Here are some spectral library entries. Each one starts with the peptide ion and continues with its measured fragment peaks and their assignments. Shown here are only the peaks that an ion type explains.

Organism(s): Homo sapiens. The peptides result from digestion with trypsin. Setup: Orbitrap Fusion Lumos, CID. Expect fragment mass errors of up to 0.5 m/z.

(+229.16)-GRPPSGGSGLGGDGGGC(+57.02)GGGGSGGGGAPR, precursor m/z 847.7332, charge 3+
658.32 6 y8
662.89 100 b13++
691.57 3 b14++
715.39 3 y9
723.97 3 y19++
811.42 12 y11-H2O
821.62 10 b7-NH3
829.54 6 y11
886.43 11 y12
982.61 3 b9
1046.52 3 y13
1050.16 4 y27++
1095.78 4 b10
1100.00 8 b26++
1135.60 14 b27++ or b11-NH3
1217.62 47 y16
1218.56 4 y16 isotope
1446.61 7 y19
ID confidence: confident, 99%